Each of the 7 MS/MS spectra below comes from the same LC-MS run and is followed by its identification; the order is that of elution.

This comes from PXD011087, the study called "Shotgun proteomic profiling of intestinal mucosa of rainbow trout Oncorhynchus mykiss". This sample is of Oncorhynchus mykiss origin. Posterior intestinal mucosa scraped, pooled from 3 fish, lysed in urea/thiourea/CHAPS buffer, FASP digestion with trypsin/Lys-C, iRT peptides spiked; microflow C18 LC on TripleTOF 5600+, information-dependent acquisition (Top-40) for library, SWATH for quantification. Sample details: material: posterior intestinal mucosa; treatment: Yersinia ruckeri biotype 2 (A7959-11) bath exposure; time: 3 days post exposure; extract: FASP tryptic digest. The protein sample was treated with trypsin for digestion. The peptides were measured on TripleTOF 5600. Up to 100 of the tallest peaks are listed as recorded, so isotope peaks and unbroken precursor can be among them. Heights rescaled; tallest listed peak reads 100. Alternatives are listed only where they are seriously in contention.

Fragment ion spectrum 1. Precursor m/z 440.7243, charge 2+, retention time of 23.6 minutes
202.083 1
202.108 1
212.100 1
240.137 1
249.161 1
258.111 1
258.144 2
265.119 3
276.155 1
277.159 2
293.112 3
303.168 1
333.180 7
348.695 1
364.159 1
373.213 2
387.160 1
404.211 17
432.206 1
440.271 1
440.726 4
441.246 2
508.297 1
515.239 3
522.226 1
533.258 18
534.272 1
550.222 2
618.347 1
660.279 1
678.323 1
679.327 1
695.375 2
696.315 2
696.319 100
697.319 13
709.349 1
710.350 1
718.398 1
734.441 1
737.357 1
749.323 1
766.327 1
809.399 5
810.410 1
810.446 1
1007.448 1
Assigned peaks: 276.155 y2+ +EK, 333.180 y3+ +G, 404.211 y4+ +A, 533.258 y5+ +E, 696.319 y6+ +Y, 809.399 y7+ +L, 258.144 y2-H2O+, 515.239 y5-H2O+, 432.206 precursor-NH3++, 440.726 precursor++, 265.119 int. YE-CO, 293.112 int. YE, 697.319 y6+ 13C, 810.410 y7+ 13C
Peptide: ALYEAGEK 99%

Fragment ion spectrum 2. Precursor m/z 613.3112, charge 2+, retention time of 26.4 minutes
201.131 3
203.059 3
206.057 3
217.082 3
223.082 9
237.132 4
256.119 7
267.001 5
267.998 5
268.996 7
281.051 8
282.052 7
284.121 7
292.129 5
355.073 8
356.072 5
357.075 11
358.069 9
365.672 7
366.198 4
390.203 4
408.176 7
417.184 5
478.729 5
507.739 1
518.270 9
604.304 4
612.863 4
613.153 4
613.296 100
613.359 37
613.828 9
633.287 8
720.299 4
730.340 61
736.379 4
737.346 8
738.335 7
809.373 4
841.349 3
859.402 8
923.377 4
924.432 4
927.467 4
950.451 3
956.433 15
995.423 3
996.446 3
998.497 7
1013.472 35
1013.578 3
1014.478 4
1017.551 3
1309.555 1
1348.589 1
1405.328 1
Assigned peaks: 390.203 y3+ +NTR, 518.270 y4+ +Q, 633.287 y5+ +D, 730.340 y6+ +P, 365.672 y6++, 859.402 y7+ +E, 956.433 y8+ +P, 478.729 y8++, 1013.472 y9+ +G, 950.451 b9+, 996.446 y9-NH3+, 604.304 precursor-H2O++, 284.121 int. GPE, 1014.478 y9+ 13C
Peptide: LVGPEPDQNTR 99%

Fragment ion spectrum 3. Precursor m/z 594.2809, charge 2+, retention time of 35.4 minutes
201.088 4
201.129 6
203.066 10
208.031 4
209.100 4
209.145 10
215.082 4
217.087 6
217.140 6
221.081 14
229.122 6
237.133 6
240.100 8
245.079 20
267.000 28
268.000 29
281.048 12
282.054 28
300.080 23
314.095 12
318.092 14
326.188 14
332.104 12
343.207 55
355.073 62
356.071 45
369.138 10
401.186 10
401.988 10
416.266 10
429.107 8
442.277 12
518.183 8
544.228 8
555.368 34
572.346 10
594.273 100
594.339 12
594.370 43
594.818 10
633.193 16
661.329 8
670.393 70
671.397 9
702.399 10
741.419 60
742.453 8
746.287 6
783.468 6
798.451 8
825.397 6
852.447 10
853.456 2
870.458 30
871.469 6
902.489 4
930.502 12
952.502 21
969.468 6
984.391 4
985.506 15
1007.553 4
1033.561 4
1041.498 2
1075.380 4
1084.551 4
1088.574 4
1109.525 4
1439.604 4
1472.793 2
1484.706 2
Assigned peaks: 343.207 y3+ +PAR, 442.277 y4+ +V, 555.368 y5+ +L, 670.393 y6+ +D, 741.419 y7+ +A, 870.458 y8+ +E, 985.506 y9+ +D, 203.066 b2+ +DS, 318.092 b3+ +D, 518.183 b5+ +EA, 633.193 b6+ +D, 746.287 b7+ +L, 326.188 y3-NH3+, 852.447 y8-H2O+, 300.080 b3-H2O+, 201.088 int. EA, 245.079 int. DE, 671.397 y6+ 13C, 853.456 y8-H2O+ 13C, 871.469 y8+ 13C
Peptide: DSDEADLVPAR 99%

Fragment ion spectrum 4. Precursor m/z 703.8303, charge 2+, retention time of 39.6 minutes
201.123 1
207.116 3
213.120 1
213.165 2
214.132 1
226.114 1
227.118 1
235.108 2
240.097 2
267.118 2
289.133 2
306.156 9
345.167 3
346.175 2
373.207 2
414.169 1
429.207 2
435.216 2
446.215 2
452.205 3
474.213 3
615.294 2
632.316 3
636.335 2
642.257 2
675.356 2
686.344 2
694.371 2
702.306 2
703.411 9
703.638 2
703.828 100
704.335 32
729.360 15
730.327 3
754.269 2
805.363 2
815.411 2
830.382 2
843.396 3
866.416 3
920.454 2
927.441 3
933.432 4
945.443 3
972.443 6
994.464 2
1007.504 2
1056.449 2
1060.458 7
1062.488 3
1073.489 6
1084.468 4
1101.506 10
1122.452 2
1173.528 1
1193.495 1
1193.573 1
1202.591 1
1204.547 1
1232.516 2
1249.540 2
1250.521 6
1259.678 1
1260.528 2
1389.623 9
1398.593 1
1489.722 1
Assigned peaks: 306.156 y2+ +MR, 933.432 y7+, 1062.488 y8+ +E, 1250.521 y10+ +GM, 214.132 b2+ +RG, 345.167 b3+ +M, 474.213 b4+ +E, 730.327 b6+ +QQ, 843.396 b7+ +L, 972.443 b8+ +E, 1101.506 b9+ +E, 1232.516 b10+ +M, 289.133 y2-NH3+, 1084.468 b9-NH3+, 446.215 a4+, 815.411 a7+, 1073.489 a9+, 703.828 precursor++, 704.335 precursor++ 13C
Peptide: RGMEQQLEEMR 98%

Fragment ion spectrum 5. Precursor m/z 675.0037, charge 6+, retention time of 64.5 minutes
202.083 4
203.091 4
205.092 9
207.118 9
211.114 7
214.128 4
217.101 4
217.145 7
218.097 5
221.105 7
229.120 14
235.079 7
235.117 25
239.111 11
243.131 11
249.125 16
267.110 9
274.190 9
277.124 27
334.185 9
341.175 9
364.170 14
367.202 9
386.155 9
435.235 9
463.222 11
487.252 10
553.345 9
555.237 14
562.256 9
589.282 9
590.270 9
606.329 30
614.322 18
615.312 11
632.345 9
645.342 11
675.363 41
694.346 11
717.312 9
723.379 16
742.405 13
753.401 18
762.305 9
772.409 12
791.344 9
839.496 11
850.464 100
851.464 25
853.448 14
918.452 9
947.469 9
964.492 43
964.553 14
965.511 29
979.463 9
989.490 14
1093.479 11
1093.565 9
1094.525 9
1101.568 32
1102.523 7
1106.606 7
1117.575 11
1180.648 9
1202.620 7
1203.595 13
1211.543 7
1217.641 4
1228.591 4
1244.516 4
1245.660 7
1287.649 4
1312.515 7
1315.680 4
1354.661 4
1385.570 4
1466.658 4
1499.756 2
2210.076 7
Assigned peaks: 274.190 y2+ +VR, 606.329 y5+ +GFQ, 753.401 y6+ +F, 850.464 y7+ +P, 964.492 y8+ +N, 1101.568 y9+ +H, 1202.620 y10+ +T, 1315.680 y11+ +L, 772.409 y13++ +VE, 918.452 y15++ +YE, 989.490 b8+, 1117.575 b9+ +K, 2210.076 b20+, 947.469 y8-NH3+, 249.125 a2+, 334.185 int. VPH, 851.464 y7+ 13C
Peptide: FEVPHEHIKPPATHPSGSFNYEVELTHNPFGFQVR 90%

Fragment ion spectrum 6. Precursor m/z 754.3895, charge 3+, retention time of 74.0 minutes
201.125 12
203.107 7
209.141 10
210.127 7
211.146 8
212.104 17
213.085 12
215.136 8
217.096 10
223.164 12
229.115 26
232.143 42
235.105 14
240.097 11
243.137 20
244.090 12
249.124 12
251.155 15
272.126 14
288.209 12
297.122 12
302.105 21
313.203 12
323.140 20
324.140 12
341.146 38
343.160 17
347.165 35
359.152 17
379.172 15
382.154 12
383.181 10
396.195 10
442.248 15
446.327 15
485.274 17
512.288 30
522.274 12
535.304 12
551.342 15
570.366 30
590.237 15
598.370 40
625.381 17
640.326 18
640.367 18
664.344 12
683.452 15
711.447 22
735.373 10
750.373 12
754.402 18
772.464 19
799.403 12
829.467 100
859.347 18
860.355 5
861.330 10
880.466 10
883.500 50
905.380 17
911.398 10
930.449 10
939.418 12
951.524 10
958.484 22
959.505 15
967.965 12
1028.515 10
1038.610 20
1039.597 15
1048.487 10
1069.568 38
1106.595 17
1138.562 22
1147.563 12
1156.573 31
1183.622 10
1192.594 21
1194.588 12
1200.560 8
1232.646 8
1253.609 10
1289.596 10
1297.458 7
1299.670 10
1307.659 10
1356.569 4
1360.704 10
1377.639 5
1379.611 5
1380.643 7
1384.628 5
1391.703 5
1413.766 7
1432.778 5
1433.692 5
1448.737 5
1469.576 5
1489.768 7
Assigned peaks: 512.288 y4+, 625.381 y5+ +I, 829.467 y7+ +GF, 1192.594 y10+ +SFE, 1307.659 y11+ +D, 485.274 b5+, 598.370 b6+ +I, 711.447 b7+ +I, 883.500 b9+ +GD, 442.248 b9++, 1069.568 b11+ +AD, 1156.573 b12+ +S, 1138.562 b12-H2O+, 570.366 a6+, 683.452 a7+, 244.090 int. GDA
Peptide: RAGLSIIGDADSFEGFISHLR 99%

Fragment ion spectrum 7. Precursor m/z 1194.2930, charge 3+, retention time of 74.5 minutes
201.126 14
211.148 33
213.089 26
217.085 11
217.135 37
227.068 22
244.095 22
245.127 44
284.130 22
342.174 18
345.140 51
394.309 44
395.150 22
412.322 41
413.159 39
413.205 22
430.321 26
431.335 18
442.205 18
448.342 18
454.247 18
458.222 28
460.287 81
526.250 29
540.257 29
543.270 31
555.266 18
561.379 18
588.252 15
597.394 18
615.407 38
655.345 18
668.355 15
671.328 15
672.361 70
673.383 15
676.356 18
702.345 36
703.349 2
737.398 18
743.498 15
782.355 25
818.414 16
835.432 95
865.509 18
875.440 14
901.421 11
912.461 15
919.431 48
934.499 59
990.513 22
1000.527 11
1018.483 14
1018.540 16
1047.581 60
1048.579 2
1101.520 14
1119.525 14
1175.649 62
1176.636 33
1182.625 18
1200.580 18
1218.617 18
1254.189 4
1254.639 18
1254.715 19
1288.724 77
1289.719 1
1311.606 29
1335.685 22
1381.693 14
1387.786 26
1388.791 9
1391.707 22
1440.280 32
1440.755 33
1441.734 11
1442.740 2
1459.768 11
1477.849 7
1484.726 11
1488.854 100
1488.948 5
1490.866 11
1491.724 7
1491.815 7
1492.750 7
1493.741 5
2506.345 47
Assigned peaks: 460.287 y4+, 672.361 y6+ +PD, 835.432 y7+ +Y, 934.499 y8+ +V, 1047.581 y9+ +I, 1175.649 y10+ +Q, 1288.724 y11+ +L, 1387.786 y12+ +V, 1488.854 y13+ +T, 1176.636 y20++, 2506.345 y22+ +PG, 1440.280 y25++ +PLY, 458.222 b4+, 702.345 b6+ +PF, 655.345 y6-NH3+, 818.414 y7-NH3+, 345.140 int. TQD, 526.250 int. PGEEI, 703.349 b6+ 13C, 1048.579 y9+ 13C, 1289.719 y11+ 13C, 1388.791 y12+ 13C
Peptide: LTQDPFPLYPGEEIQQHVTVLQIVYPDTALR 90%